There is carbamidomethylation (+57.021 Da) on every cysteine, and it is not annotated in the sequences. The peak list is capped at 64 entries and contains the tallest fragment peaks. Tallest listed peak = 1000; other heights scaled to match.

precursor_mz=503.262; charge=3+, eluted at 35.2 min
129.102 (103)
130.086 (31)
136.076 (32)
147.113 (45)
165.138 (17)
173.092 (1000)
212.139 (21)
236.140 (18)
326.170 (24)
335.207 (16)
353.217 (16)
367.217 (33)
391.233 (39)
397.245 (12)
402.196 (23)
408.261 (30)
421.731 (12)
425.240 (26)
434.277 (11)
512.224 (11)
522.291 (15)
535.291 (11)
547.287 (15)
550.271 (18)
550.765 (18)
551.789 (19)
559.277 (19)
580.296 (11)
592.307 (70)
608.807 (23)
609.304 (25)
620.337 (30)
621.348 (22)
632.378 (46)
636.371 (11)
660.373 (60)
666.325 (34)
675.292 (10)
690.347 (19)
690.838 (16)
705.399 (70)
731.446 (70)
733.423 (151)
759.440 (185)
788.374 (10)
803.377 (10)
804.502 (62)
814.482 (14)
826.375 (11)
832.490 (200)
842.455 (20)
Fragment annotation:
147.113: y1
391.233: y3
535.291: y5
592.307: y6
705.399: y7
842.455: y8
421.731: y8^2+
551.789: y10^2+
580.296: y11^2+
608.807: y12^2+
690.347: y13^2+
666.325: b6
803.377: b7
402.196: b7^2+
559.277: b11^2+
129.102: y1-H2O
130.086: y1-NH3
550.271: b11-H2O^2+
550.765: b11-NH3^2+
136.076: immonium Y
609.304: y12^2+ isotope
First choice: KYGGPYHIGGSPFK, 0.99
Modifications: none
Formula: C72H102N18O18
Explained intensity: 23%
Protein: Filamin-A (FLNA, P21333)
Organism: Homo sapiens

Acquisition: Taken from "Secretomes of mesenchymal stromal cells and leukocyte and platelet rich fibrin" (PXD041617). Sample organism: Homo sapiens. Conditions of this sample: material: L-PRF conditioned medium; extract: conditioned medium, 3 kDa ultrafiltration. For digestion, trypsin was used. Spectra were recorded on LTQ Orbitrap Elite using HCD fragmentation.